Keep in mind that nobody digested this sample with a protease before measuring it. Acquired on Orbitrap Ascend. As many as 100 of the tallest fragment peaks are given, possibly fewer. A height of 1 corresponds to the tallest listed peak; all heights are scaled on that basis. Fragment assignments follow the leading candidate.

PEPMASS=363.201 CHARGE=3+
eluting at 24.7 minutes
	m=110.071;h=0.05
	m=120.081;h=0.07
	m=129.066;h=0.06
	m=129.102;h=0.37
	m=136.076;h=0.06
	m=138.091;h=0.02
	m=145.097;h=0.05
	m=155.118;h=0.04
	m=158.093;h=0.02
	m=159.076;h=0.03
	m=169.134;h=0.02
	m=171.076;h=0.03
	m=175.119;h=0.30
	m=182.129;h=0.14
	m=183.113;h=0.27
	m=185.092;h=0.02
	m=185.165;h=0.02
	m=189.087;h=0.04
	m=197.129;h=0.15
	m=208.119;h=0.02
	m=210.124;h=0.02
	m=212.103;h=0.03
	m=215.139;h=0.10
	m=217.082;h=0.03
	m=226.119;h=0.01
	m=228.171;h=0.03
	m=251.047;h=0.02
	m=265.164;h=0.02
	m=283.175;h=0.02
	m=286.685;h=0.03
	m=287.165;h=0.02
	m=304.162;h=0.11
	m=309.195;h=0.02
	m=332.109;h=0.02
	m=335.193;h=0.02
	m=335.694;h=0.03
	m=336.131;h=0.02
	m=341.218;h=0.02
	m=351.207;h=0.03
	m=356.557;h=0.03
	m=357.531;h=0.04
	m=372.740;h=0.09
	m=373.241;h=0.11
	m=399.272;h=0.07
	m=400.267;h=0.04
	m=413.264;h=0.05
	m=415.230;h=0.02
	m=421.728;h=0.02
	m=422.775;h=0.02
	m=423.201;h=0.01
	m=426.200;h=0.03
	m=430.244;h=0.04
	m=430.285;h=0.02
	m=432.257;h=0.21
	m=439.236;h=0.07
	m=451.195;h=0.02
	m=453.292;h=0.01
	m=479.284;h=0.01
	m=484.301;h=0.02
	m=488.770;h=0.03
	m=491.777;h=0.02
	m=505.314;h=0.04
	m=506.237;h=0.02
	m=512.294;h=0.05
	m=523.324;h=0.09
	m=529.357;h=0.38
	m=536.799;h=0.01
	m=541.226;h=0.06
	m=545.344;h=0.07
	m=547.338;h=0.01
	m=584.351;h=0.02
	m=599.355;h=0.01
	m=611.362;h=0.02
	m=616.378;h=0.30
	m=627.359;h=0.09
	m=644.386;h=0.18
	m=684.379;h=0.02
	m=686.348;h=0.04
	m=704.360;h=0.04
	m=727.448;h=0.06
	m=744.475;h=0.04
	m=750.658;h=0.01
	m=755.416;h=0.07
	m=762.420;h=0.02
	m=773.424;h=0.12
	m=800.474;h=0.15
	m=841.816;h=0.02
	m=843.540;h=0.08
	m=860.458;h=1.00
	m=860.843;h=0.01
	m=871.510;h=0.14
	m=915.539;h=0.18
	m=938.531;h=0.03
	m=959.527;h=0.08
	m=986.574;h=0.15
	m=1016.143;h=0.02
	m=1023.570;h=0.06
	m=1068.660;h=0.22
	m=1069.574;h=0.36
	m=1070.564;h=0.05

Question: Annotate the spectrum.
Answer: 158.093 y1-NH3, 175.119 y1, 210.124 b2-H2O, 332.109 int SED, 413.264 y3-NH3, 421.728 y7-H2O^2+, 426.200 b4-H2O, 430.285 y3, 529.357 y4, 541.226 b5-H2O, 627.359 y5-NH3, 644.386 y5, 755.416 y6-H2O, 773.424 y6, 860.458 y7, 959.527 y8

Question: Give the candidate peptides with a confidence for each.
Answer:
- QVSEDVVRR: secure, 99%
Probably co-isolated: EIVKAIKER [z=3] - 304.162 y2, 432.257 y3, 545.344 y4, 616.378 y5, 744.475 y6, 843.540 y7